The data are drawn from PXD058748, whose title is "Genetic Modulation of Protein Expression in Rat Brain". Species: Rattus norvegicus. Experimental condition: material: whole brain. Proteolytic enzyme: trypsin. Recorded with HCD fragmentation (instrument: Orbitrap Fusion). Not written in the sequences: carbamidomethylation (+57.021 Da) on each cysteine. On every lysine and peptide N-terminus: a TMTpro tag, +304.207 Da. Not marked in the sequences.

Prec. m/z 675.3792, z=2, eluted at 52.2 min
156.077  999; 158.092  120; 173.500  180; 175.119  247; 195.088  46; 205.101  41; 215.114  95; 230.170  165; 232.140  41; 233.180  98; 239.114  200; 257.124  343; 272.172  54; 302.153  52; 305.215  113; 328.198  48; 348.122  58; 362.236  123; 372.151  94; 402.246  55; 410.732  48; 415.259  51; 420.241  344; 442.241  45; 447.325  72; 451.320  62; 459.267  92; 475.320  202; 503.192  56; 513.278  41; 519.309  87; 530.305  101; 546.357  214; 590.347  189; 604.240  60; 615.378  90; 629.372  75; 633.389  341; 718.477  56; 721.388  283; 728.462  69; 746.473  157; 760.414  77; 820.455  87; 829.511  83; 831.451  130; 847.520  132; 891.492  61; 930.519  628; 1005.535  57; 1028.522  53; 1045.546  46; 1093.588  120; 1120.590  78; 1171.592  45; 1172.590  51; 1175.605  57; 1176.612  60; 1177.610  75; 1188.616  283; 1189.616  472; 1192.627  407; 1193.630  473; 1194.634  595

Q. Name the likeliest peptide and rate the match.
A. DVAMVAGGLGR
Match probability: 0.99
Other candidates: n/a

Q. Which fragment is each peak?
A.
y1-NH3	158.092
y1	175.119
y2-NH3	215.114
y2	232.140
internal VAM	302.153
whole tag	305.215
y3-NH3	328.198
y4	402.246
b1	420.241
y5-NH3	442.241
y5	459.267
y6-NH3	513.278
b2	519.309
y6	530.305
b3	590.347
y7	629.372
b4	721.388
y8	760.414
b5	820.455
y9	831.451
b6	891.492
y10	930.519
b8	1005.535